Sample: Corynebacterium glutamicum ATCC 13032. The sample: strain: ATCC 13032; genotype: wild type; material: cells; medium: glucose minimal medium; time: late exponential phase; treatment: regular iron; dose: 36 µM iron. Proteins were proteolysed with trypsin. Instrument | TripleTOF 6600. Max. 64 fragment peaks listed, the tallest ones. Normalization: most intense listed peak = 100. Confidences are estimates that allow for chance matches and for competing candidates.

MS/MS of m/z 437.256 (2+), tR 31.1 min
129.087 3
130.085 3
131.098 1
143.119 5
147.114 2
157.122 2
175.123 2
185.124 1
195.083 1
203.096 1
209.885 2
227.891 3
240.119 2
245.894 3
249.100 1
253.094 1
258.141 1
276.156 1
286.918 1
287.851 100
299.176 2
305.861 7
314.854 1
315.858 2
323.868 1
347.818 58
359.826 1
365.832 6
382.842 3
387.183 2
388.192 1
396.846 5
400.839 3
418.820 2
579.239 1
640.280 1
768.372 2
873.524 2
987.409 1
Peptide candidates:
* NLASLVEK (very likely, 90%)
Chemical formula: C38H68N10O13; Intensity explained: 3%; Cleavages seen: 3 of 7
Fragment ions:
129.087 3 ?
130.085 3 y1-NH3+
131.098 1 ?
143.119 5 ?
147.114 2 y1+
157.122 2 ?
175.123 2 ?
185.124 1 ?
195.083 1 ?
203.096 1 ?
209.885 2 ?
227.891 3 ?
240.119 2 ?
245.894 3 ?
249.100 1 ?
253.094 1 ?
258.141 1 y2-H2O+
276.156 1 y2+
286.918 1 ?
287.851 100 ?
299.176 2 b3+
305.861 7 ?
314.854 1 ?
315.858 2 ?
323.868 1 ?
347.818 58 ?
359.826 1 ?
365.832 6 ?
382.842 3 ?
387.183 2 ?
388.192 1 ?
396.846 5 ?
400.839 3 ?
418.820 2 ?
579.239 1 ?
640.280 1 ?
768.372 2 ?
873.524 2 ?
987.409 1 ?